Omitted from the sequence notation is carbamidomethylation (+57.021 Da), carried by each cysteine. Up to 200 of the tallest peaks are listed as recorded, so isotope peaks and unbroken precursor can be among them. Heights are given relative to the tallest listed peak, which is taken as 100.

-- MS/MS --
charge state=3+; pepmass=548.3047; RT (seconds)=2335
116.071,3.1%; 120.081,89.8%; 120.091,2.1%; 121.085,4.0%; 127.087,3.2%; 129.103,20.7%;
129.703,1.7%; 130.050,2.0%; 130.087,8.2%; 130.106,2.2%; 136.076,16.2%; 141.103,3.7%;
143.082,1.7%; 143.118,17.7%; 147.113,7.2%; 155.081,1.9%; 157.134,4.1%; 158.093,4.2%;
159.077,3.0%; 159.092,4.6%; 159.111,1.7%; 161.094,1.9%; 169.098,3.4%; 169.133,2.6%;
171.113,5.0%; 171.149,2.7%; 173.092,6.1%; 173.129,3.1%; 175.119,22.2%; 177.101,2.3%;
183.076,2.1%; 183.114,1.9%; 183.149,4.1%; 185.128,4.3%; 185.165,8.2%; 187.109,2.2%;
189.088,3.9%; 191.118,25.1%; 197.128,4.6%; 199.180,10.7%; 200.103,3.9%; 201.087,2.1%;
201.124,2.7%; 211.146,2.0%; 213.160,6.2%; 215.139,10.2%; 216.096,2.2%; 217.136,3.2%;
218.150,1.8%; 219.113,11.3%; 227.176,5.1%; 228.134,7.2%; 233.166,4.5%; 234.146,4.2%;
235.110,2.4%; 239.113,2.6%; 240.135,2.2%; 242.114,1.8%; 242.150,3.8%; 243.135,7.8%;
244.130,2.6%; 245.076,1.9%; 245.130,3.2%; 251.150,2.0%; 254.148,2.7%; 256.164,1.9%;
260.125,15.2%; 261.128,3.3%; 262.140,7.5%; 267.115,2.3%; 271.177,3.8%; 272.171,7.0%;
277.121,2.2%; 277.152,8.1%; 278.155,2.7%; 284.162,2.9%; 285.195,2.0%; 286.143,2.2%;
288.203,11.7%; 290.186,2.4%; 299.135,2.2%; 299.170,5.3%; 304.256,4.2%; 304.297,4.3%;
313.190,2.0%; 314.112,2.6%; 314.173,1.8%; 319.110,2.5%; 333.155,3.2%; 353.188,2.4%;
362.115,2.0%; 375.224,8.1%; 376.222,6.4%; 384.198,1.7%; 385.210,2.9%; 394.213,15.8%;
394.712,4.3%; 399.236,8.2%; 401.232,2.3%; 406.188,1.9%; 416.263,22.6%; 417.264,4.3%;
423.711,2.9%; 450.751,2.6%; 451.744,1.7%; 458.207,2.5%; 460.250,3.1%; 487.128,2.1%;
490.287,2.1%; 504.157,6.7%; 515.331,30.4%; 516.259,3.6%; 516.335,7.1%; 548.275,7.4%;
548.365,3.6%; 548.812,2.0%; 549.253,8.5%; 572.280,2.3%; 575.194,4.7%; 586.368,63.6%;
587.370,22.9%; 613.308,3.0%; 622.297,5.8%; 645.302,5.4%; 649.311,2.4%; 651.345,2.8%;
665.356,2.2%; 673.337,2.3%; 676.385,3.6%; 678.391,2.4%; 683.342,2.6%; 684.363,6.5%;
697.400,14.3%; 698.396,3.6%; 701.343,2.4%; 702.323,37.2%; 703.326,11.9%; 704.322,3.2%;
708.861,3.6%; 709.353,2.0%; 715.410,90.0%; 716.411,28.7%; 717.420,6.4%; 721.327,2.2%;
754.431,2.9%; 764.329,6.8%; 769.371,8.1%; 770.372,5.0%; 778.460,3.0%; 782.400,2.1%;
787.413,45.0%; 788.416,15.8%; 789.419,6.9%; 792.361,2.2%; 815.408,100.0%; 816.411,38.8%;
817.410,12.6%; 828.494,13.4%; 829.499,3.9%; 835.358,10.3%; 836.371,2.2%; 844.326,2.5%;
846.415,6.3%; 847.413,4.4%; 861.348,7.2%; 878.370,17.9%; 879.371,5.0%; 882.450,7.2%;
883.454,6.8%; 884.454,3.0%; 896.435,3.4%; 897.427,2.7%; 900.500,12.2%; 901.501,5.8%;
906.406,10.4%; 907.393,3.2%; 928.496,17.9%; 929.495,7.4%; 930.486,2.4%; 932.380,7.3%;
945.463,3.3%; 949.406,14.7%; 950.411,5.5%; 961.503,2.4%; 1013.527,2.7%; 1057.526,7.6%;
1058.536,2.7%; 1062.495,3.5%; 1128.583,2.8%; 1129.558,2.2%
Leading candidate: MLRDEGLIEAVQLR, confident
PTMs: none; Formula: C70H123N21O22S; Monoisotopic mass: 1641.8872 Da; Precursor mass error: +3.1 ppm; Share of listed intensity explained: 52%; Bond coverage: 12 of 13; Organism: Toxoplasma gondii
Peak identities:
143.12: internal GL-28
158.09: y1-17
171.11: internal GL
173.09: internal EA-28
175.12: y1
183.08: internal EA-18
199.18: internal LI-28
201.09: internal EA
215.14: internal IE-28
217.14: a2
227.18: internal LI
228.13: internal VQ
242.15: internal QL
243.14: internal IE
245.08: internal DE
245.13: b2
271.18: y2-17
288.20: y2
299.17: internal AVQ
314.17: internal IEA
399.24: y3-17
401.23: b3
416.26: y3
417.26: y3 13C
515.33: y4
516.26: b4
516.34: y4 13C
586.37: y5
587.37: y5 13C
645.30: b5
697.40: y6-18
702.32: b6
703.33: b6 13C
715.41: y6
716.41: y6 13C
717.42: y6 13C2
787.41: a7
788.42: a7 13C
789.42: a7 13C2
815.41: b7
816.41: b7 13C
817.41: b7 13C2
828.49: y7
829.50: y7 13C
900.50: a8
901.50: a8 13C
928.50: b8
929.50: b8 13C
1128.58: b10

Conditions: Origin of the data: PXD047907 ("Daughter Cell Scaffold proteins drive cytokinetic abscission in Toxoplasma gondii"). The sample was obtained from Toxoplasma gondii GT1. The sample: material: tachyzoites. The peptides result from digestion with trypsin. Mass spectrometer used: Q Exactive.